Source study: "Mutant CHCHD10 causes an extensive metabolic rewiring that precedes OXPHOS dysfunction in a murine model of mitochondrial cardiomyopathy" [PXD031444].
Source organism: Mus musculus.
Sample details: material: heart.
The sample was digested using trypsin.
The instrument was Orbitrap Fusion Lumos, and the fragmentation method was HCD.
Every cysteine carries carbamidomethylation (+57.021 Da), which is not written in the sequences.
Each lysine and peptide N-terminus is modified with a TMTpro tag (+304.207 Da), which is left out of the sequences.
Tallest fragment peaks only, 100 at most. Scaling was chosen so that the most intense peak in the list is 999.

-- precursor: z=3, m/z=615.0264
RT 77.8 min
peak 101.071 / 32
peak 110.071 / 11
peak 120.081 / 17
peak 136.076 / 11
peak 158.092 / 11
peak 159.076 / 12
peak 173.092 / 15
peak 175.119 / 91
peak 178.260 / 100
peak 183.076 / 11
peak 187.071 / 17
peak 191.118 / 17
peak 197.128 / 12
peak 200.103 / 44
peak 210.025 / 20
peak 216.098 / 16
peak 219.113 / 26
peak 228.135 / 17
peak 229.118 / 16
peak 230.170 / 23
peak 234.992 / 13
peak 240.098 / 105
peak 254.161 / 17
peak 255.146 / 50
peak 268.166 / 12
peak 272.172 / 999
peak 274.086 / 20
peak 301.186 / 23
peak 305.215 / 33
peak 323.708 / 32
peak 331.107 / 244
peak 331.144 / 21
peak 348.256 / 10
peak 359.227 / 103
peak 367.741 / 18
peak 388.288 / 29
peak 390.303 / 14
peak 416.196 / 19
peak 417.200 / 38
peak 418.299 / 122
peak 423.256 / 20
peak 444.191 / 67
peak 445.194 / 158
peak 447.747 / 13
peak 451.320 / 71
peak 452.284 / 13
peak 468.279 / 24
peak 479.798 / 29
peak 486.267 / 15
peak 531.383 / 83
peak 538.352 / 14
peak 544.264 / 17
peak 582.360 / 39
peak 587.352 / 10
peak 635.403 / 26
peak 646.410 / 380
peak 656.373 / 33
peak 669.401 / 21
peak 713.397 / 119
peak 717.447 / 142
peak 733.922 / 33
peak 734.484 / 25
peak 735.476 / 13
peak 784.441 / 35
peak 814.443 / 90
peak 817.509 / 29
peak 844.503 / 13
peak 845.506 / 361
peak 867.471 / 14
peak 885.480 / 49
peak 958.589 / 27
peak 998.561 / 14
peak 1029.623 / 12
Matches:
1) LLDAQLATGGIVDPR, probability 99%
Modifications: only the fixed ones
Chemical formula: C75[13C]7H140N20[15N]2O25
Calculated mass: 1842.0536 Da
Error: +2.1 ppm
Cleavages seen: 12 of 14
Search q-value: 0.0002
Protein: Plectin (Plec, Q9QXS1)
Location: 3943-3957
Species: Mus musculus
Interpreted peaks: {"y1": 175.119, "y2": 272.172, "y4": 486.267, "y6": 656.373, "y7": 713.397, "y8": 814.443, "y9": 885.480, "y10": 998.561, "b1": 418.299, "b2": 531.383, "b3": 646.410, "b4": 717.447, "b5": 845.506, "b6": 958.589, "b7": 1029.623, "y1-NH3": 158.092, "y2-H2O": 254.161, "y2-NH3": 255.146, "y9-H2O": 867.471, "a1": 390.303, "a5": 817.509, "TG internal": 159.076, "AT internal": 173.092, "DA internal": 187.071, "AQ internal": 200.103, "TGG internal": 216.098, "GGI internal": 228.135, "LD internal": 229.118, "imm. Q": 101.071, "cleaved tag": 305.215}